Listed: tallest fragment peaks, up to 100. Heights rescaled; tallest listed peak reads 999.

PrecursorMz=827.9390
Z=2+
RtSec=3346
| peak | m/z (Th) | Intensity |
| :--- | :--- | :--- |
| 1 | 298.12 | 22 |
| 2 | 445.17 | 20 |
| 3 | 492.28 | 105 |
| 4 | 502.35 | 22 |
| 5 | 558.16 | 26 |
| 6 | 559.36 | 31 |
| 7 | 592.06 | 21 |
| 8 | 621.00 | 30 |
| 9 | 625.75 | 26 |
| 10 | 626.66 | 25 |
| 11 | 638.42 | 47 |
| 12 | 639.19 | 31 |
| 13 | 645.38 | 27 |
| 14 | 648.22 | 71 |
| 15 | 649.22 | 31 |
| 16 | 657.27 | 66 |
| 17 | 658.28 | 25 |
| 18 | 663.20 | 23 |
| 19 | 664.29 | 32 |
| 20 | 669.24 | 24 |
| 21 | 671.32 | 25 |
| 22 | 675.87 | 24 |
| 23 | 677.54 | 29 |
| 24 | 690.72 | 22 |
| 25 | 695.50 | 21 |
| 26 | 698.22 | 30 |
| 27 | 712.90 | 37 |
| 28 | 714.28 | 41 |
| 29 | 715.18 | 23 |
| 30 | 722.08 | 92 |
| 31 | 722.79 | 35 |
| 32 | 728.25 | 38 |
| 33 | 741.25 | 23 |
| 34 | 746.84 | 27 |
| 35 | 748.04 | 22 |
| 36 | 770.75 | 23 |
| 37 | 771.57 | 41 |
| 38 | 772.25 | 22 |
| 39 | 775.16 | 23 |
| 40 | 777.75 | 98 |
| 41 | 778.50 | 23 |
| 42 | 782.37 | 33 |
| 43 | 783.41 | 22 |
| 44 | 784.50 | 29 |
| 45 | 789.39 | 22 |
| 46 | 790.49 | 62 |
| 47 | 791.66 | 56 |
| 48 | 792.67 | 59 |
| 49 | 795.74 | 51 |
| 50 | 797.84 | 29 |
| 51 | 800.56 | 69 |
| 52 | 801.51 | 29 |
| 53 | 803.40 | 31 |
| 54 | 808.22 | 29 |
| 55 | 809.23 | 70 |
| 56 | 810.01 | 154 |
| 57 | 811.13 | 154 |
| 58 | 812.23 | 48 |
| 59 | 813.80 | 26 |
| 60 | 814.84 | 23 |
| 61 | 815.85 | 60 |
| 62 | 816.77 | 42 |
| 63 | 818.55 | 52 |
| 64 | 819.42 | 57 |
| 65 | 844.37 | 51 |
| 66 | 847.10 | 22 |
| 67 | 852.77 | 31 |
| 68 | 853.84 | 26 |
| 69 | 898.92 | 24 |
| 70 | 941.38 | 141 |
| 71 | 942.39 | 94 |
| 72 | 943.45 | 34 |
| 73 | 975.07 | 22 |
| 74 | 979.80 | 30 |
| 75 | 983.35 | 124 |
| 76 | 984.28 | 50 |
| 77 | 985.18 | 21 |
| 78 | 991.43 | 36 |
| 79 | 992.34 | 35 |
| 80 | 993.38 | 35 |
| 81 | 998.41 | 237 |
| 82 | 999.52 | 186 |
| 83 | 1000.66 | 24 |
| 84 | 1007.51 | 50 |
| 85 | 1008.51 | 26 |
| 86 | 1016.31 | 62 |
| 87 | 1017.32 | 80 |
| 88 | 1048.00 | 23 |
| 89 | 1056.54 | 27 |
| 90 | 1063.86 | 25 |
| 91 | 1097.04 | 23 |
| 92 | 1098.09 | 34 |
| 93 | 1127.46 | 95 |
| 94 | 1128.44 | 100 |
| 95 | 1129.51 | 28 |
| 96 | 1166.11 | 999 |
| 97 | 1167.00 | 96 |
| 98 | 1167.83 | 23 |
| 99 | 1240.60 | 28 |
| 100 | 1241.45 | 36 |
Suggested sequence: LVN(+0.98)SLEGPPVFEQPK
Posterior probability: 95%
Modifications: deamidation on N3; Formula: C76H119N17O24; Precursor error: +1.2 ppm; Matched intensity: 22%; Cleavages seen: 7 of 14; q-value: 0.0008; Precursor neutral mass: 1653.863 Da; Order not shown by the fragments: L1-V2, N3-S4, P9-V10, F11-K15
Fragment annotation: 648.22 -> y5, 649.22 -> y5 13C, 657.27 -> b6, 658.28 -> b6 13C, 714.28 -> b7, 715.18 -> b7 13C, 722.08 -> y13++, 844.37 -> y7, 941.38 -> y8, 942.39 -> y8 13C, 998.41 -> y9, 999.52 -> y9 13C, 1007.51 -> b10, 1008.51 -> b10 13C, 1127.46 -> y10, 1240.60 -> y11

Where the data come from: Peptides were produced with trypsin as the protease. Fragmentation = CID. MS2 resolution: low (0.5 m/z tolerance).